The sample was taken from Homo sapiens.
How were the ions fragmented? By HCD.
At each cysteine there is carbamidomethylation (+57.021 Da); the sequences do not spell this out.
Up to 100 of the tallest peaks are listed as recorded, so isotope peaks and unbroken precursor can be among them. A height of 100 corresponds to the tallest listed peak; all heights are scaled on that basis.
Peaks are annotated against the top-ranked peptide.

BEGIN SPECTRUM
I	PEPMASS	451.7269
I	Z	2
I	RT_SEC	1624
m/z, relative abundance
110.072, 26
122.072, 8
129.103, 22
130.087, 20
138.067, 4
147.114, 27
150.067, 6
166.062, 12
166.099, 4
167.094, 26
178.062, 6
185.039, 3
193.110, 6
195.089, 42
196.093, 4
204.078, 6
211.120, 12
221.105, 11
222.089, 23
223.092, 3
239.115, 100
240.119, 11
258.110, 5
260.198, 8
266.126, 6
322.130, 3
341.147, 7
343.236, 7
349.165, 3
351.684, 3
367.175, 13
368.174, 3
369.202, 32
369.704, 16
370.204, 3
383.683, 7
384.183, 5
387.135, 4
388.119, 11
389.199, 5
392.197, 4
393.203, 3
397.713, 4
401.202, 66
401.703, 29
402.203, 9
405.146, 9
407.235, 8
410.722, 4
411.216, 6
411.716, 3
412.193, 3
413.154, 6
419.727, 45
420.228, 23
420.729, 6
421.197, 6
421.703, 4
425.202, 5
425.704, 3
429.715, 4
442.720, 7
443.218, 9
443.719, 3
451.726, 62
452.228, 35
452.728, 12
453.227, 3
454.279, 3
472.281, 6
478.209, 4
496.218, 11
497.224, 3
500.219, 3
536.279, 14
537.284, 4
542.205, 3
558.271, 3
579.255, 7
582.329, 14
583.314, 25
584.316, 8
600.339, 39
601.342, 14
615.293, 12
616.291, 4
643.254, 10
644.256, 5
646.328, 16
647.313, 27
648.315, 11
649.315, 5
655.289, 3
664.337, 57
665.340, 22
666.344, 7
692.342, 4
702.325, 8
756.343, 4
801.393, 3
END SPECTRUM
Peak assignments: {"147.114": "y1 +K", "260.198": "y2 +I", "407.235": "y3 +M(+15.99)", "536.279": "y4 +E", "664.337": "y5 +Q", "801.393": "y6 +H", "401.202": "y6 2+", "239.115": "b2 +TH", "367.175": "b3 +Q", "496.218": "b4 +E", "643.254": "b5 +M(+15.99)", "322.130": "b5 2+", "756.343": "b6 +I", "129.103": "y1-H2O", "130.087": "y1-NH3", "343.236": "y3-CH4SO", "472.281": "y4-CH4SO", "600.339": "y5-CH4SO", "646.328": "y5-H2O", "647.313": "y5-NH3", "369.202": "y6-CH4SO 2+", "392.197": "y6-H2O 2+", "221.105": "b2-H2O", "349.165": "b3-H2O", "478.209": "b4-H2O", "579.255": "b5-CH4SO", "692.342": "b6-CH4SO", "211.120": "a2", "419.727": "prec-CH4SO 2+", "442.720": "prec-H2O 2+", "443.218": "prec-NH3 2+", "451.726": "prec 2+", "258.110": "QE internal", "266.126": "HQ internal", "387.135": "QEM(+15.99)-H2O internal", "405.146": "QEM(+15.99) internal", "542.205": "HQEM(+15.99) internal", "110.072": "immonium H", "240.119": "b2 iso1", "368.174": "b3 iso1", "369.704": "y6-CH4SO 2+ iso1", "370.204": "y6-CH4SO 2+ iso2", "401.703": "y6 2+ iso1", "402.203": "y6 2+ iso2", "420.228": "prec-CH4SO 2+ iso1", "420.729": "prec-CH4SO 2+ iso2", "443.719": "prec-NH3 2+ iso1", "452.228": "prec 2+ iso1", "452.728": "prec 2+ iso2", "453.227": "prec 2+ iso3", "497.224": "b4 iso1", "537.284": "y4 iso1", "601.342": "y5-CH4SO iso1", "644.256": "b5 iso1", "648.315": "y5-NH3 iso1", "649.315": "y5-NH3 iso2", "665.340": "y5 iso1", "666.344": "y5 iso2"}
Leading candidate: THQEM(+15.99)IK (99%)
Mods: oxidation on M5; Formula: C37H63N11O13S; Precursor mass error: +7.2 ppm; Intensity explained: 74%; Backbone bonds with an ion: 6 of 6; Protein's organism: Homo sapiens; Observed mass: 901.439 Da; Stretches of unproven order: none